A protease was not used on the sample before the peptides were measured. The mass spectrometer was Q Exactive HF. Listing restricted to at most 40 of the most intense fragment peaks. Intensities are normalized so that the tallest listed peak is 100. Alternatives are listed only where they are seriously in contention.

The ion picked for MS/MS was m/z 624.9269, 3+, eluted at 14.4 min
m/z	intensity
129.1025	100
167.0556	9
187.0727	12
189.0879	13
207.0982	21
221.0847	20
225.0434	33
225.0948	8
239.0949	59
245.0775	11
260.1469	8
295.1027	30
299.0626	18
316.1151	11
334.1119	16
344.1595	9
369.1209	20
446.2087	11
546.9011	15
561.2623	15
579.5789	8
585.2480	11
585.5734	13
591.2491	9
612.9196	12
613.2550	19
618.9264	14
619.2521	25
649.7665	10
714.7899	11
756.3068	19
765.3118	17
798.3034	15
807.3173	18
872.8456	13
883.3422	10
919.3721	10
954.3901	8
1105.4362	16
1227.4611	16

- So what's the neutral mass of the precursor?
  1871.759 Da, which is the difference m/z − 1.00728 multiplied by 3.

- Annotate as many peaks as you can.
  619.2521 is prec-NH3+++, 207.0982 is y2, 613.2550 is y6-H2O, 756.3068 is b15-H2O++, 807.3173 is y16++, 765.3118 is b15++, 1105.4362 is b11, 798.3034 is y16-H2O++, 618.9264 is prec-H2O+++, 189.0879 is y2-H2O, 872.8456 is y17++, 316.1151 is int ADE, 446.2087 is b4, 714.7899 is b14++, 883.3422 is y8, 919.3721 is b9, 649.7665 is y13++, 344.1595 is y3, 260.1469 is b2, 954.3901 is y9

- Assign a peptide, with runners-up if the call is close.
  KMADEAGSEADHEGTHST (99%)

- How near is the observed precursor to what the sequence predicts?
  With a calculated m/z of 624.9270, the error comes to -0.2 ppm.